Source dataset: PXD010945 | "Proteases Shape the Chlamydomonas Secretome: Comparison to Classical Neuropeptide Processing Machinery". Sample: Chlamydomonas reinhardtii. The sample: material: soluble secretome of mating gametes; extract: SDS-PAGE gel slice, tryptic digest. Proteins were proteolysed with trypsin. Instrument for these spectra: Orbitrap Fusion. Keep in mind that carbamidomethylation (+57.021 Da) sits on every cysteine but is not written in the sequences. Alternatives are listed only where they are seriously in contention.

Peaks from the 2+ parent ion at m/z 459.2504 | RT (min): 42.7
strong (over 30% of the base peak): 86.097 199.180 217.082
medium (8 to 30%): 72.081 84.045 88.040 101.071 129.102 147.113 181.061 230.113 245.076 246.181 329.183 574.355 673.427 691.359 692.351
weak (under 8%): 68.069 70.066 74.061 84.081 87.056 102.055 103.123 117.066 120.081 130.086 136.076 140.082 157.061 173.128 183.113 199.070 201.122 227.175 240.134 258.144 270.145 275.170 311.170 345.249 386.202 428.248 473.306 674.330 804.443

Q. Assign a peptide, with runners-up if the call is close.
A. DEVTQVVK
Confidence: almost certain, 99%

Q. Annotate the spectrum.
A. 72.08 is V immonium, 74.06 is T immonium, 84.05 is E-H2O immonium, 84.08 is K-NH3 immonium, 88.04 is a1, 101.07 is Q immonium, 102.06 is E immonium, 129.10 is y1-H2O, 130.09 is y1-NH3, 147.11 is y1, 217.08 is a2, 245.08 is b2, 246.18 is y2, 311.17 is internal VTQ-H2O, 329.18 is internal VTQ, 345.25 is y3, 428.25 is internal VTQV, 473.31 is y4, 574.36 is y5, 673.43 is y6

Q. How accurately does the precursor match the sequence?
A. Against the calculated m/z of 459.2506, the error is -0.3 ppm.

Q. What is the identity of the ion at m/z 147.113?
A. That peak, m/z 147.113, is y1: the last residue (K), charge 1+.

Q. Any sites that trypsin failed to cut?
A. No missed cleavages.

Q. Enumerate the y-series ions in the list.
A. y1, y2, y3, y4, y5 and y6.